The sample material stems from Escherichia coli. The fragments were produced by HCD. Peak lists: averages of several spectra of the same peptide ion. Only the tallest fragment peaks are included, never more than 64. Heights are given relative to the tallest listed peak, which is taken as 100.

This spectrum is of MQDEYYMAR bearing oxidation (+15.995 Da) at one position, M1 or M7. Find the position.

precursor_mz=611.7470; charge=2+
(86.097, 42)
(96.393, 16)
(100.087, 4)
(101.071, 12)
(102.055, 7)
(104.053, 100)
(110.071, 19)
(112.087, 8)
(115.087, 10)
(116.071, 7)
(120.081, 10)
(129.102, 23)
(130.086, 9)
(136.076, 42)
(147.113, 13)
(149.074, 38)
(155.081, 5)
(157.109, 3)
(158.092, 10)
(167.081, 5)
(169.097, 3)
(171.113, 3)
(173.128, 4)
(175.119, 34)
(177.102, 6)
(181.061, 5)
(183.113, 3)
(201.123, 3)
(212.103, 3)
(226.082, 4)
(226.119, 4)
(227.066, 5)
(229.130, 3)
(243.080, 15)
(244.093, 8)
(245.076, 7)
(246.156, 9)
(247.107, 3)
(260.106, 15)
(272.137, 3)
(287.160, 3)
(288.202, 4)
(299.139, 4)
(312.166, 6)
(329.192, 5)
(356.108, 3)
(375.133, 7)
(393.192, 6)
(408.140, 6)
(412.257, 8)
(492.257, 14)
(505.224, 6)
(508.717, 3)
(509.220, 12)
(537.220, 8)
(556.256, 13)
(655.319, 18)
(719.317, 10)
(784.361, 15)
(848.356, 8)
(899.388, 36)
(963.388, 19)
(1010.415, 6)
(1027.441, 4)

Ion(s) b2 at 260.106, y4 at 556.256 and y7 at 963.388: match for M7, no match for M1. Position of the modification: M7. Written out: MQDEYYM[+15.9949]AR.

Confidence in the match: 99%
Labelled peaks: 101.071 imm. Q, 102.055 imm. E, 104.053 imm. M, 112.087 imm. R-NH3, 136.076 imm. Y, 157.109 y1-H2O, 158.092 y1-NH3, 175.119 y1, 229.130 y2-NH3, 243.080 b2-NH3, 246.156 y2, 260.106 b2, 329.192 y3-CH4SO, 375.133 b3, 393.192 y3, 408.140 int(DEY), 492.257 y4-CH4SO, 537.220 y8-H2O^2, 556.256 y4, 655.319 y5-CH4SO, 719.317 y5, 784.361 y6-CH4SO, 848.356 y6, 899.388 y7-CH4SO, 963.388 y7, 1027.441 y8-CH4SO